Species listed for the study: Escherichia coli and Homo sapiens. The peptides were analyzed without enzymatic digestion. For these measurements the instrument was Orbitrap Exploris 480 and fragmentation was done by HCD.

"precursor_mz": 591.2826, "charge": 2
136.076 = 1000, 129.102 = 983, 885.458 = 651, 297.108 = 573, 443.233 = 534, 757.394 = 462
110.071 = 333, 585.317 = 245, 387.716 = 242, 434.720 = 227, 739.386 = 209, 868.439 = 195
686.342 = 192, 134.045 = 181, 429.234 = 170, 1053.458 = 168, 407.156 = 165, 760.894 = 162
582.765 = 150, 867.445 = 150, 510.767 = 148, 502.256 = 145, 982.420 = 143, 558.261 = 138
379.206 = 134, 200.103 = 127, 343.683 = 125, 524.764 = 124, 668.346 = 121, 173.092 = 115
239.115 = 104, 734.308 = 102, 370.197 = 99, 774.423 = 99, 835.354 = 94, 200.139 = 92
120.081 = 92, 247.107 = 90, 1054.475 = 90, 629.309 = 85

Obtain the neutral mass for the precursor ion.
With 1.00728 as the proton mass, (m/z − 1.00728) × 2 = 1180.551 Da.

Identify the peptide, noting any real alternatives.
#1 KAFTHTAQYD	99%

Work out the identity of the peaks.
immonium Y 136.076
b8 885.458
y2 297.108
b8++ 443.233
b7 757.394
immonium H 110.071
b5 585.317
b8-NH3++ 434.720
b7-H2O 739.386
b8-NH3 868.439
y1 134.045
y9 1053.458
y3-H2O 407.156
parent-NH3++ 582.765
b8-H2O 867.445
y8 982.420
b7++ 379.206
internal-AQ 200.103
b6++ 343.683
b9++ 524.764
b6-H2O 668.346
internal-TA 173.092
internal-TH 239.115
y6 734.308
b7-H2O++ 370.197
y7 835.354
b2 200.139
immonium F 120.081

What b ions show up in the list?
b2, b5, b6, b7, b8 and b9.

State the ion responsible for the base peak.
Peak at m/z 136.076, assigned immonium Y: the immonium ion of tyrosine.

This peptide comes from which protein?
Bifunctional purine biosynthesis protein ATIC (ATIC, P31939, Homo sapiens), residues 177 to 186.

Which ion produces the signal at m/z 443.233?
The identity of the m/z 443.233 peak is b8++: the first 8 residues (KAFTHTAQ), charge 2+.